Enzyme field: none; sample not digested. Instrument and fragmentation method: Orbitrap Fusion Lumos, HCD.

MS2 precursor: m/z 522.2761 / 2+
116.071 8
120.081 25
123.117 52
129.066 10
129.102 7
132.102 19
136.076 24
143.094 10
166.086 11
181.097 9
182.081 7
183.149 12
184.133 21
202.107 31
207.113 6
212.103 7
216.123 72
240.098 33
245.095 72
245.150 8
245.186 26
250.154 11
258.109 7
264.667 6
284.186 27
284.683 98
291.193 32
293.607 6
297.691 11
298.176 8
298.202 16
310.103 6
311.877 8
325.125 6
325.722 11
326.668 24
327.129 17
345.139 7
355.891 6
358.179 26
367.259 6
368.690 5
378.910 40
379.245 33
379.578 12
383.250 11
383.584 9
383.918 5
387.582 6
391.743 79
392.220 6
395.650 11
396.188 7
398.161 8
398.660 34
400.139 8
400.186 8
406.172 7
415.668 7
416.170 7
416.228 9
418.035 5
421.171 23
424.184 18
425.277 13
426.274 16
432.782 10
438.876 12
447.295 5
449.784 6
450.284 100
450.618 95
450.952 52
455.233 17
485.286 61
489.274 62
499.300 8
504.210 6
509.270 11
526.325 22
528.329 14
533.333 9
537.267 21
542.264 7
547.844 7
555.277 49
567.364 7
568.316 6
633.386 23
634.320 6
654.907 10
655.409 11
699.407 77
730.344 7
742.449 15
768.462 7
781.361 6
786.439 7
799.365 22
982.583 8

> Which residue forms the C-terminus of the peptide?
The residue is leucine or isoleucine (L/I).

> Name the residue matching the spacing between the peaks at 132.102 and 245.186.
The difference is 113.084, which corresponds to leucine or isoleucine (L/I), residue mass 113.084.

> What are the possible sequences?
{"EQSPLPM(+15.99)LL": "very strong, 99%"}

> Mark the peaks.
132.102 y1, 245.186 y2, 392.220 y3, 489.274 y4, 699.407 y6, 786.439 y7, 258.109 b2, 345.139 b3, 555.277 b5, 799.365 b7, 425.277 y4-CH4SO, 240.098 b2-H2O, 327.129 b3-H2O, 424.184 b4-H2O, 537.267 b5-H2O, 634.320 b6-H2O, 781.361 b7-H2O

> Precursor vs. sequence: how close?
+0.7 ppm, based on a calculated m/z of 522.2757.

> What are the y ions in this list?
y1, y2, y3, y4, y6 and y7.